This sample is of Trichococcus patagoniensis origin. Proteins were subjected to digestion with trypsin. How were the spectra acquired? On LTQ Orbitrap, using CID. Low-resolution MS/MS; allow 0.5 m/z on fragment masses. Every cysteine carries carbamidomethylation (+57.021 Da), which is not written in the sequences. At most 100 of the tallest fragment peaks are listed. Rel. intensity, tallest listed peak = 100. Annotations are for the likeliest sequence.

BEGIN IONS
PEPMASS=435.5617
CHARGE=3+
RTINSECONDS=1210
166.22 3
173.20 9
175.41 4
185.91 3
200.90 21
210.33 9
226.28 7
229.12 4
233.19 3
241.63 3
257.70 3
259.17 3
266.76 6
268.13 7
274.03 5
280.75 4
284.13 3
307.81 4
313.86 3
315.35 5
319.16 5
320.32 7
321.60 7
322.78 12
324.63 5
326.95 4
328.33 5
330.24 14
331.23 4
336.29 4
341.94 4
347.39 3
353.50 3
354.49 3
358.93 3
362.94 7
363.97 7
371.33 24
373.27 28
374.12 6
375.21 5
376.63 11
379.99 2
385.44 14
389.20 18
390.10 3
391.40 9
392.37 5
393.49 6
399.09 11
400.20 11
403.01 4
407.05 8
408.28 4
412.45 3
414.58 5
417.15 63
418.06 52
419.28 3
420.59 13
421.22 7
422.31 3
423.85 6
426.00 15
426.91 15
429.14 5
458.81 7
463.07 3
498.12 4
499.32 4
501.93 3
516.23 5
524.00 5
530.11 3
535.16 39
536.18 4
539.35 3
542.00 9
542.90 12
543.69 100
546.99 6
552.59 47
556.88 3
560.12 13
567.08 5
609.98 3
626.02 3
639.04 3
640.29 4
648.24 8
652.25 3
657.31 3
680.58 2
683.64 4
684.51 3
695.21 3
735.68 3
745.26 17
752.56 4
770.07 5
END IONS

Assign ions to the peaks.
274.03: y2; 535.16: y4; 648.24: y5; 745.26: y6; 373.27: y6(2+); 552.59: y10(2+); 200.90: b2; 560.12: b6; 385.44: b8(2+); 543.69: y10-H2O(2+); 376.63: b8-H2O(2+); 536.18: y4 isotope

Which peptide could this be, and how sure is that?
SLGSNTPINM[Oxidation]VR [very high]

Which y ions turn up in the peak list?
y2, y4, y5, y6 and y10.

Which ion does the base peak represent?
Assignment for m/z 543.69: y10-H2O(2+), i.e. the last 10 residues (GSNTPINMVR), charge 2+ after loss of water.